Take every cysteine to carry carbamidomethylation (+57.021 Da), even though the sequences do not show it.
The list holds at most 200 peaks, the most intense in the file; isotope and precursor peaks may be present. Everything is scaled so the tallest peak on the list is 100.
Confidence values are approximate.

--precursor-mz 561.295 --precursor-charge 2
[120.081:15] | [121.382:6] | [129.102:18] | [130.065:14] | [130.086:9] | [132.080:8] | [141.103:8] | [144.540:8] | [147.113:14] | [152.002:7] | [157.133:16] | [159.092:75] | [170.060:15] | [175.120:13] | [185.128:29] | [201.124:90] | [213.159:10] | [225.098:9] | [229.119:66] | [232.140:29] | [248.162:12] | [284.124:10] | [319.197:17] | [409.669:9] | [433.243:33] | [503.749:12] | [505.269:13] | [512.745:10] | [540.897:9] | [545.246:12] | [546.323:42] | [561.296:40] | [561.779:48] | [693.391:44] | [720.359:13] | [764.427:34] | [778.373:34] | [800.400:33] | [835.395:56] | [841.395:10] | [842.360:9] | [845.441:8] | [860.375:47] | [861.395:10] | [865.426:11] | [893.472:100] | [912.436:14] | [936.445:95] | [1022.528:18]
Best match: VEEAFINTAK
Posterior probability: 99%
Mods: none
Calculated mass: 1120.5764 Da
Matched intensity: 42%
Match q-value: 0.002
Peptide ends: one end was not made by the enzyme
Order not fixed by the main ion series: V1-E2, T8-A9
Identified fragments: imm(F) at 120.08, y1-H2O at 129.10, y1-NH3 at 130.09, y1 at 147.11, a2 at 201.12, b2 at 229.12, y3 at 319.20, y4 at 433.24, y5 at 546.32, p++ at 561.30, y6 at 693.39, y7 at 764.43, y8 at 893.47

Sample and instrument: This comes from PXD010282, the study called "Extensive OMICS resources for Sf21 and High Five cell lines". The study's record names Spodoptera frugiperda and Trichoplusia ni. Recorded for this sample: strain: High Five; material: cells; extract: tryptic peptides, high pH reversed-phase prefractionated; method: MaxQuant Andromeda peak list, HCD FTMS. Proteins were subjected to digestion with trypsin. Multiply charged fragments may be listed at their singly charged m/z, since the data were charge-deconvoluted.